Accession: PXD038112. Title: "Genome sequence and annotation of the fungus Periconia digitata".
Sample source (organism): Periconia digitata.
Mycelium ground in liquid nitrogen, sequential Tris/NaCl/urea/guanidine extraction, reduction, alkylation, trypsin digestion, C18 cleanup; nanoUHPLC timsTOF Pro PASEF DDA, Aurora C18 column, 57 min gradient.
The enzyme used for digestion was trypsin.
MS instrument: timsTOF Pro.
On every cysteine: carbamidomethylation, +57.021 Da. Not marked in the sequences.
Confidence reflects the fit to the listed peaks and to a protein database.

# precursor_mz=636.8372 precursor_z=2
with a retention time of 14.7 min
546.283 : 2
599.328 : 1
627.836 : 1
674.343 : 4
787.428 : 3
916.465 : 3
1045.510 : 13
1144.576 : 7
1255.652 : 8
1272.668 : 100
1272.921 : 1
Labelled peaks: 546.283 y4, 674.343 y5, 787.428 y6, 916.465 y7, 1045.510 y8, 1144.576 y9, 599.328 b5, 627.836 precursor-18(2+), 1272.668 precursor
Sequence: KVEELQEELR (0.99)
Modified residues: none; Theoretical neutral mass: 1271.6721 Da; Mass error: -9.6 ppm; Explained intensity: 93%; Bonds covered: 6 of 9; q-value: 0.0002; Taxon: Periconia digitata; Measured neutral mass: 1271.660 Da